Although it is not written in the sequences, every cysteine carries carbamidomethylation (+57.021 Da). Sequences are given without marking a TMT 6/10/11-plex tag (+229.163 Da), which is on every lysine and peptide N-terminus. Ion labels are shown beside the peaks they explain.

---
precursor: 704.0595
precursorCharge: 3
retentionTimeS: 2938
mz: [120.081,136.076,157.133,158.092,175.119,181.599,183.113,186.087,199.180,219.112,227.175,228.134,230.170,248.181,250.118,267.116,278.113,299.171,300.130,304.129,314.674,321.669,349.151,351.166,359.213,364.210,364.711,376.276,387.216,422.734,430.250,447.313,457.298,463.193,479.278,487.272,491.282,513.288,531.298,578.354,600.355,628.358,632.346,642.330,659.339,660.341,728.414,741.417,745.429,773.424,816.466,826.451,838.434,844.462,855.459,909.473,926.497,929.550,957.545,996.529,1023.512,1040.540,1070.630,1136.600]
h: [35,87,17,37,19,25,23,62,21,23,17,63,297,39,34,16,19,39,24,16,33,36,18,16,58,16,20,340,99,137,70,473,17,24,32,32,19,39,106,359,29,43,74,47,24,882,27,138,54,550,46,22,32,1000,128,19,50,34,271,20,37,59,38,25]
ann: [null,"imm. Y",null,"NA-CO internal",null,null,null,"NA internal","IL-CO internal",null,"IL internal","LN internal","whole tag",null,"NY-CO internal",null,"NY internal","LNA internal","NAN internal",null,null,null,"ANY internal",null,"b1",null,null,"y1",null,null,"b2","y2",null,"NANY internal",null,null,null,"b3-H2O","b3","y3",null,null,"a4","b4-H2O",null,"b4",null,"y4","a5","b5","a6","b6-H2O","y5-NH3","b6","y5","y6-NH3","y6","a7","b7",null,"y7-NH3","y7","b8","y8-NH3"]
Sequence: EATEIAILNANYMAK
ID confidence: 0.99
Chemical formula: C88[13C]8H158N20[15N]2O28S; Theoretical neutral mass: 2109.1546 Da; Precursor error: +1.0 ppm; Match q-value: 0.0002; Order taken from the database: none

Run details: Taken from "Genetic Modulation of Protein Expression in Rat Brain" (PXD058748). Source species: Rattus norvegicus. Sample conditions: material: whole brain. Cleaved with trypsin. Recorded with HCD fragmentation (instrument: Orbitrap Fusion).